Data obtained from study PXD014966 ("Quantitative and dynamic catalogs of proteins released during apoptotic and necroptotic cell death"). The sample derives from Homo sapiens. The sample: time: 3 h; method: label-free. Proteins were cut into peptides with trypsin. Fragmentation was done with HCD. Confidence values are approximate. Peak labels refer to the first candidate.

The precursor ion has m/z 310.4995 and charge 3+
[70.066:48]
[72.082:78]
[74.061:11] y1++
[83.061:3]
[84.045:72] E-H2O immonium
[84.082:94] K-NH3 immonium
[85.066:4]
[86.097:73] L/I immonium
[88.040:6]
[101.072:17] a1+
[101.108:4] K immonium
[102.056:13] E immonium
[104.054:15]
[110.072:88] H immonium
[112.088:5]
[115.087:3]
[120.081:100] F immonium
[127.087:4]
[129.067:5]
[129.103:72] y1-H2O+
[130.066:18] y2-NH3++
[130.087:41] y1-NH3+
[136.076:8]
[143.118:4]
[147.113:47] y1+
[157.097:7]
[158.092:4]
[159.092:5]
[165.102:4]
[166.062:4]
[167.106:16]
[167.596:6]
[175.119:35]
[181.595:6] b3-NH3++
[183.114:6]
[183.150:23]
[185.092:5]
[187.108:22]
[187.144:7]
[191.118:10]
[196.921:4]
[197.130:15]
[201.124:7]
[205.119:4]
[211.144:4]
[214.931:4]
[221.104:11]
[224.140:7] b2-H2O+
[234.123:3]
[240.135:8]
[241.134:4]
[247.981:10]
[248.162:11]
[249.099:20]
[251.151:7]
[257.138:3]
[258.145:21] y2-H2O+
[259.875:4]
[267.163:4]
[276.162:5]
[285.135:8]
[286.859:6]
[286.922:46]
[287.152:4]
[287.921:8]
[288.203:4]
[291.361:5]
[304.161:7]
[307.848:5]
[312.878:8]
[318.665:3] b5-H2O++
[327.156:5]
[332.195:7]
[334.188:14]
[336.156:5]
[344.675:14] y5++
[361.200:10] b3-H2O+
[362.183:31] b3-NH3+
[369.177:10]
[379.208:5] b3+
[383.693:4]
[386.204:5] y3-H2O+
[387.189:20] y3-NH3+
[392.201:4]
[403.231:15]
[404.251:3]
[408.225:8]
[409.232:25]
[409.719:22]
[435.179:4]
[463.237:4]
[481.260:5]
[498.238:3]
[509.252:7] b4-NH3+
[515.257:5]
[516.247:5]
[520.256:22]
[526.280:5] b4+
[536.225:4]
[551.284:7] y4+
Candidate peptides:
#1 QLHFQEK (strong, 95%)
Chemical formula: C42H64N12O12; Error: +0.0 ppm; Intensity explained: 52%; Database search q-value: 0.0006; Source protein: SEC23-interacting protein (SEC23IP, Q9Y6Y8); Protein's organism: Homo sapiens; Neutral mass: 928.477 Da; Residues the ladder does not order: Q1-L2, Q5-E6